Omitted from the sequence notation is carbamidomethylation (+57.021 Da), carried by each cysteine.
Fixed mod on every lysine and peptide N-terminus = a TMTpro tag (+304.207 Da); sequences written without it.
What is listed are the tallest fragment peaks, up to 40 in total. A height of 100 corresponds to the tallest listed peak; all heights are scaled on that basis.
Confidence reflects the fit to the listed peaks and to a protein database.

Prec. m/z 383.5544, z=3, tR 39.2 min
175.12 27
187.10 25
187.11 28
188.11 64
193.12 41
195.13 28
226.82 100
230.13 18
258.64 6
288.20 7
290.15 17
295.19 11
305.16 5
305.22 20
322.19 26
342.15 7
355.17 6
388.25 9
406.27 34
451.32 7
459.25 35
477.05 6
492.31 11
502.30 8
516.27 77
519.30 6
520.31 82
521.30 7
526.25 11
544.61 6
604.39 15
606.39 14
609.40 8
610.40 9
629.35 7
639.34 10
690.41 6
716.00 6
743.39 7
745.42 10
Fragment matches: [(175.12, "y1+ +R"), (322.19, "y2+ +F"), (459.25, "y3+ +H"), (230.13, "y3++"), (516.27, "y4+ +G"), (258.64, "y4++"), (629.35, "y5+ +I"), (743.39, "y6+ +N"), (406.27, "b1+ +T"), (520.31, "b2+ +N"), (690.41, "b4+ +IG"), (305.16, "y2-NH3+"), (502.30, "b2-H2O+"), (492.31, "a2+"), (342.15, "internal GHF"), (305.22, "whole tag")]
Putative peptide: TNIGHFR
Confidence in the match: very strong
Modified residues: only the fixed ones
Theoretical neutral mass: 1147.6423 Da
Precursor error: -0.8 ppm
Matched intensity: 46%
Peptide ends: one end was not made by the enzyme
Order not fixed by the main ion series: none

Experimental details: Protease for the digest: trypsin. Spectra were acquired on Orbitrap Fusion Lumos.